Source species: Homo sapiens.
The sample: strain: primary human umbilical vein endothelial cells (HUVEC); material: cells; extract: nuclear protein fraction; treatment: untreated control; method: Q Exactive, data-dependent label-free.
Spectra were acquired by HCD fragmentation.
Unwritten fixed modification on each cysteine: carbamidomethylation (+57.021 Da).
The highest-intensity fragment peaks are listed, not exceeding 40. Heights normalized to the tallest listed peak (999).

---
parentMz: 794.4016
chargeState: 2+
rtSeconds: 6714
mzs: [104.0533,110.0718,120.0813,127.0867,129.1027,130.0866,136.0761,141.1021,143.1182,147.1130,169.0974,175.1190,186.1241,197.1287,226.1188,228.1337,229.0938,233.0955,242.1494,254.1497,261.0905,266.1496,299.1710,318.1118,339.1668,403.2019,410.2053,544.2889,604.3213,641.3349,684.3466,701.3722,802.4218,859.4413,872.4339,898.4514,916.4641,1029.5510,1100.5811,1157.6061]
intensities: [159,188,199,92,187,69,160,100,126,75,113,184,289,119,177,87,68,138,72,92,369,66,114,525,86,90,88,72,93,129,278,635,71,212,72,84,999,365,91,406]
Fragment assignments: 175.1190 y1 +R, 604.3213 y5, 701.3722 y6 +P, 802.4218 y7 +T, 859.4413 y8 +G, 916.4641 y9 +G, 1029.5510 y10 +I, 1100.5811 y11 +A, 1157.6061 y12 +G, 261.0905 b2 +ME, 318.1118 b3 +G, 684.3466 y6-NH3, 898.4514 y9-H2O, 233.0955 a2, 141.1021 int(PA-CO), 169.0974 int(PA), 228.1337 int(GIG), 242.1494 int(IGA), 266.1496 int(PPA), 299.1710 int(GIGA), 104.0533 immonium M, 120.0813 immonium F
Top candidate: MEGIGAIGGTPPAFNR (99%)
Formula: C69H110N20O21S | Calculated mass: 1586.7875 Da | Error: +0.7 ppm | Share of listed intensity explained: 71% | Bond coverage: 11 of 15 | Protein match: Non-POU domain-containing octamer-binding protein (NONO, Q15233) | Residues: 441-456 | Organism: Homo sapiens | Measured neutral mass: 1586.789 Da | Order not fixed by the main ion series: M1-E2, P12-N15